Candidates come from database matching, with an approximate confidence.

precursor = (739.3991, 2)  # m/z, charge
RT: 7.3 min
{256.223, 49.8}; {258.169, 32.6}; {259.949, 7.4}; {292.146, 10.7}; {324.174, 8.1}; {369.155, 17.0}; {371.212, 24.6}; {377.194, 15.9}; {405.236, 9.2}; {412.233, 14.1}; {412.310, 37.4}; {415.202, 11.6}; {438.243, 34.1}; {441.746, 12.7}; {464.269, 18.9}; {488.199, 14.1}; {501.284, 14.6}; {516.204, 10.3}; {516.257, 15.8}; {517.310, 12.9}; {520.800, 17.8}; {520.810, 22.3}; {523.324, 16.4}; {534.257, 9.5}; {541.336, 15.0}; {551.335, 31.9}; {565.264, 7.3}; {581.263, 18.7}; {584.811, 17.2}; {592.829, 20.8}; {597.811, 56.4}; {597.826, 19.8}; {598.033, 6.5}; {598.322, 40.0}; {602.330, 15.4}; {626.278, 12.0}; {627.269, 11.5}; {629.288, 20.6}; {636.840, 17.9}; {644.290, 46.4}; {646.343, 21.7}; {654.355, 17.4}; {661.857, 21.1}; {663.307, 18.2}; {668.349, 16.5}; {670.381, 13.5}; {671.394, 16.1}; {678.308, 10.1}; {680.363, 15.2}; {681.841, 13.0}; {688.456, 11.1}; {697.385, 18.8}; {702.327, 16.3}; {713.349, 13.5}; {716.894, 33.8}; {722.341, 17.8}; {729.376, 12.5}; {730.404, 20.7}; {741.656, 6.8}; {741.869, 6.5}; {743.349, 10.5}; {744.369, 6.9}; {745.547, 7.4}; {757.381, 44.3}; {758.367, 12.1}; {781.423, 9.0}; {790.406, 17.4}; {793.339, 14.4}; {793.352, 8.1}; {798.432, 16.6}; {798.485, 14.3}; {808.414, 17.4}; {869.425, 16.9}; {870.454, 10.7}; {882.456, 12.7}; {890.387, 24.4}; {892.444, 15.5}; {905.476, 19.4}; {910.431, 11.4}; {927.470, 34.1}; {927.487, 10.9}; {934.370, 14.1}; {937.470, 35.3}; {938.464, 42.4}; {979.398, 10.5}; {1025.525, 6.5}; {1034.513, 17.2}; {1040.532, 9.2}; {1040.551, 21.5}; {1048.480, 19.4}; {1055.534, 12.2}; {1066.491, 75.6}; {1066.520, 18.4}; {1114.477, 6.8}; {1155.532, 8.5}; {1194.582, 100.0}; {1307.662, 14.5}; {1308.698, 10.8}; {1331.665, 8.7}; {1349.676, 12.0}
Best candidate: (+57.02)-ILKEEQELYQK
Match confidence: fair, 80%
Next best: none
Ion assignments: y3 438.243, b4-18 523.324, int(QELY) 534.257, b4 541.336, y9^2 597.811, y10^2 654.355, b5 670.381, y5 680.363, precursor-18^2 730.404, b6-17 781.423, y6-18 790.406, b6 798.432, y6 808.414, b7 927.470, y7 937.470, b8 1040.551, y8-18 1048.480, y8 1066.491, y9 1194.582, y10 1307.662, b10 1331.665

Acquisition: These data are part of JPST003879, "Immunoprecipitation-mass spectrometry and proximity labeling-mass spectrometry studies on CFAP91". Organism(s): Mus musculus. Sample conditions: method: nanoLC-MS/MS, timsTOF Pro. Peptides were generated by digestion with trypsin.